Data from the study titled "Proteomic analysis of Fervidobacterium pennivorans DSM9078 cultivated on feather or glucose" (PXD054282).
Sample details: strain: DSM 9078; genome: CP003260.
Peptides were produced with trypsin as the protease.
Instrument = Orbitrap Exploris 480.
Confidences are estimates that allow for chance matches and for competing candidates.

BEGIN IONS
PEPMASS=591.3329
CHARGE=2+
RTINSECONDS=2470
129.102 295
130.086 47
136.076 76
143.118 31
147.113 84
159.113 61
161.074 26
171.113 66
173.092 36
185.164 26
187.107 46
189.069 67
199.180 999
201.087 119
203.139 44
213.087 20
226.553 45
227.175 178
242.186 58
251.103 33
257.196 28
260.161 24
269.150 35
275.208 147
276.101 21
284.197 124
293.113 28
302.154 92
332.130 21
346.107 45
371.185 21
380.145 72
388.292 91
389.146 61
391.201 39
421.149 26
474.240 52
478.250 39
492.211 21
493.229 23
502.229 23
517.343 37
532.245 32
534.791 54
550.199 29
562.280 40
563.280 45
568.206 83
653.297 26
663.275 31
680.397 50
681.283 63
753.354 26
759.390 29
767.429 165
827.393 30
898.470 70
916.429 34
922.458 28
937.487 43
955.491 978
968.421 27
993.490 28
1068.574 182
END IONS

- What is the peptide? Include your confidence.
  IIGMSYEIKK 0.99

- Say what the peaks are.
  a2 at 199.180, y8 at 955.491, y1-18 at 129.102, y9 at 1068.574, b2 at 227.175, y6 at 767.429, y2 at 275.208, b3 at 284.197, int IGM at 302.154, y3 at 388.292, y1 at 147.113, Y immonium at 136.076, int SYE at 380.145, y7 at 898.470, int GM at 189.069, int IG at 171.113, int IK at 242.186, y9^2 at 534.791, y5 at 680.397, y1-17 at 130.086, y8-18 at 937.487, y8^2 at 478.250, int SY at 251.103, int IG-28 at 143.118, y2-18 at 257.196, int YE at 293.113, int GM-28 at 161.074, int SYEI at 493.229, int GMS at 276.101